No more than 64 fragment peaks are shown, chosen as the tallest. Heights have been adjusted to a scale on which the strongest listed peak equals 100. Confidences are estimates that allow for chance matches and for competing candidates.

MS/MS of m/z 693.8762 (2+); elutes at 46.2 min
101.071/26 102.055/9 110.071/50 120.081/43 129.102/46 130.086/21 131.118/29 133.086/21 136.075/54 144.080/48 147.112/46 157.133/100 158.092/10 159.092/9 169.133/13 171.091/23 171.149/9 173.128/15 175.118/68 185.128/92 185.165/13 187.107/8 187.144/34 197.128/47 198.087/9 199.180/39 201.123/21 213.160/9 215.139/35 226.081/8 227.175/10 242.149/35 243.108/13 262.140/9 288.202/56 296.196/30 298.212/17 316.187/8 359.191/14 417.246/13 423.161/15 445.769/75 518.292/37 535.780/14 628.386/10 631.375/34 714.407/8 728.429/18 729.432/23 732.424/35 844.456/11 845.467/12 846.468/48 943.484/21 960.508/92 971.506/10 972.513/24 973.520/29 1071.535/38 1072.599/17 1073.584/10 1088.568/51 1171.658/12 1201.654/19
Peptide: ALLQNNTLTELR via the M+1 peak, probability 90%
PTMs: none
Backbone bonds with an ion: 10 of 11
Protein's organism: Homo sapiens
Measured neutral mass: 1385.738 Da (M+1 peak)
Peak labels:
ion	m/z
a2	157.133
b2	185.128
y8	960.508
y1	175.118
y2	288.202
y9	1088.568
y7	846.468
internal TL-H2O	197.128
internal LL-CO	199.180
y9-NH3	1071.535
y4	518.292
y6	732.424
internal LQ	242.149
internal TL	215.139
y5	631.375
internal TL-CO	187.144
immonium Q	101.071
y8-NH3	943.484
y10	1201.654
b3	298.212
y9-H2O++	535.780
y3	417.246
internal QN	243.108
y1-NH3	158.092
internal LL	227.175
immonium E	102.055
y6-H2O	714.407
internal TLT	316.187

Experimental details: The sample is from Homo sapiens. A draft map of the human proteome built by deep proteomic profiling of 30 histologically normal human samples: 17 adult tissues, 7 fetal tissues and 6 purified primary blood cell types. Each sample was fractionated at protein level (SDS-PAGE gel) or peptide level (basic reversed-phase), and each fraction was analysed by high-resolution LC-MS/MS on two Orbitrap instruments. Experimental condition: clinical group: histologically normal; time: adult; material: esophagus; extract: SDS-PAGE gel protein fractionation; method: gel fractionation, LTQ Orbitrap Velos; fraction: 05. The sample was digested using trypsin. How were the ions fragmented? By HCD.